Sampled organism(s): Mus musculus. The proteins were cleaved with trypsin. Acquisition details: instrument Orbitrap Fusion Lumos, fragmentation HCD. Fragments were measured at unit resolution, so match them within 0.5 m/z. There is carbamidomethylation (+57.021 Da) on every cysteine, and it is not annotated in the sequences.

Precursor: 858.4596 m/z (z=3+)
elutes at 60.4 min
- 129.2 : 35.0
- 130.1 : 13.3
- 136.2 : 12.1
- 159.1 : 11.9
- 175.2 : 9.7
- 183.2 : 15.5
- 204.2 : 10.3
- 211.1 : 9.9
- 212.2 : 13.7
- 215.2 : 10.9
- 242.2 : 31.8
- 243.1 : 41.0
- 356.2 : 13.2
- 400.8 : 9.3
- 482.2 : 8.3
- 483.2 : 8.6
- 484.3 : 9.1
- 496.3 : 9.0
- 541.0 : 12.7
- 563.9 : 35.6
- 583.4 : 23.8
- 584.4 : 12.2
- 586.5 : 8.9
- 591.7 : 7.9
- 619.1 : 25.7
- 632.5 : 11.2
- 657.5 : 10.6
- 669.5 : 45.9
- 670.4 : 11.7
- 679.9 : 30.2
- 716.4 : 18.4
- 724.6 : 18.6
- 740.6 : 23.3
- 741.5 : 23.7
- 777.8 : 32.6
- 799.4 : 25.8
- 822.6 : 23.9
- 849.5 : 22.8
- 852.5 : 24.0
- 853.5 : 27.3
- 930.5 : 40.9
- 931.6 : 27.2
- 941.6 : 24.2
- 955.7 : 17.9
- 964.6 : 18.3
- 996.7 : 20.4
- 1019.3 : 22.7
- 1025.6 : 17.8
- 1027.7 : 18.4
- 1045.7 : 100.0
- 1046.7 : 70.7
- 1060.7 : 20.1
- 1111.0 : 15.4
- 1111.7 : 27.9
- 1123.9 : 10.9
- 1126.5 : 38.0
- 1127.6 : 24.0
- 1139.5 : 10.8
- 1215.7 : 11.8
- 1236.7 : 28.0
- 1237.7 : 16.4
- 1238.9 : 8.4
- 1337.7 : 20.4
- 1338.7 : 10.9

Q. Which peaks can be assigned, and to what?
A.
  1045.7 y19++
  669.5 y12++
  243.1 b2+
  930.5 y8+
  1126.5 y10+
  563.9 y10++
  777.8 y21+++
  1236.7 b11+
  931.6 y8+ isotope
  799.4 y7+
  619.1 b11++
  852.5 prec-H2O+++
  1127.6 y10+ isotope
  822.6 b15++
  583.4 y5+
  1337.7 y12+
  724.6 b13++
  1237.7 b11+ isotope
  356.2 b3+
  584.4 y5+ isotope
  1338.7 y12+ isotope
  215.2 a2+
  175.2 y1+
  484.3 b4+
  482.2 y4+

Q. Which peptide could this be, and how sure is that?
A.
#1 LELKPIDKSPDPNPVMTDTPIPR - confident, 99%